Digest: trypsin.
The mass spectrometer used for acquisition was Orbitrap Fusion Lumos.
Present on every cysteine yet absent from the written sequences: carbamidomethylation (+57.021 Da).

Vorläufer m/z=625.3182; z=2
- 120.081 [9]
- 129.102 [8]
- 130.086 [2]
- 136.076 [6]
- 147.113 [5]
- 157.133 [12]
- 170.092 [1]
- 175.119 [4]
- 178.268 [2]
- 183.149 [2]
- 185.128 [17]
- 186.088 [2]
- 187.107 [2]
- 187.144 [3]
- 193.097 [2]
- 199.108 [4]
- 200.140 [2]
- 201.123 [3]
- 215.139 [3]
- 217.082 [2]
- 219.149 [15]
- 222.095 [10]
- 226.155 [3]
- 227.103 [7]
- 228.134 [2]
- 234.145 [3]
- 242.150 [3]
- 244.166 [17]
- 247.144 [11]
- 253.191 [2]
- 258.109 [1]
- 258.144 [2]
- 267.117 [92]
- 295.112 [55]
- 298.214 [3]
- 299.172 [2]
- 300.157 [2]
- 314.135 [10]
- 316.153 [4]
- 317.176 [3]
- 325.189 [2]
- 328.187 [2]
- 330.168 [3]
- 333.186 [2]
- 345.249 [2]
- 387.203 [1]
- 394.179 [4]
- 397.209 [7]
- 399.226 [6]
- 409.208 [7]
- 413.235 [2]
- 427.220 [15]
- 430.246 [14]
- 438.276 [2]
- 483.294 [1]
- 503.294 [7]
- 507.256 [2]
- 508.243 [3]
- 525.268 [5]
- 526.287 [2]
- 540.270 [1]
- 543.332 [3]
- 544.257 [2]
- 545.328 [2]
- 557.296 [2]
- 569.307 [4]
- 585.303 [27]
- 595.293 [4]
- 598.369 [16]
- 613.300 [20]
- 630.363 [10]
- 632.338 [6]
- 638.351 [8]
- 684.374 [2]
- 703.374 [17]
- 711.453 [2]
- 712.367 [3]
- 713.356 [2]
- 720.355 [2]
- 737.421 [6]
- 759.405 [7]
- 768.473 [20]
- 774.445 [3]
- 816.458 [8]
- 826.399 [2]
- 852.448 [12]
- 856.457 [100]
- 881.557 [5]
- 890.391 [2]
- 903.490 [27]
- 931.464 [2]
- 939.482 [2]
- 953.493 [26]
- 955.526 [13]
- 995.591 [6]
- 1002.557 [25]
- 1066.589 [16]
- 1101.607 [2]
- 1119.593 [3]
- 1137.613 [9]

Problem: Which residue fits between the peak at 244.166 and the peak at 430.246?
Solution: Between the peaks lies a gap of 186.080, matching tryptophan (W), for which the residue mass is 186.079.

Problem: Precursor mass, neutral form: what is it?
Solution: The value is 1248.622 Da, the product of (m/z − 1.00728) and 2.

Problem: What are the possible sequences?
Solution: MYVPQ(+0.98)SLWPK
P(correct): 0.99

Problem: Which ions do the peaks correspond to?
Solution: 129.10 is y1-H2O | 130.09 is y1-NH3 | 136.08 is Y immonium | 147.11 is y1 | 226.16 is y2-H2O | 244.17 is y2 | 267.12 is a2 | 295.11 is b2 | 314.14 is int. PQ(+0.98)S | 330.17 is int. Q(+0.98)SL | 387.20 is int. SLW | 394.18 is b3 | 427.22 is int. PQ(+0.98)SL | 430.25 is y3 | 543.33 is y4 | 613.30 is int. PQ(+0.98)SLW | 630.36 is y5 | 759.41 is y6 | 856.46 is y7 | 955.53 is y8

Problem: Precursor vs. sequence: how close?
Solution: +0.5 ppm, based on a calculated m/z of 625.3179.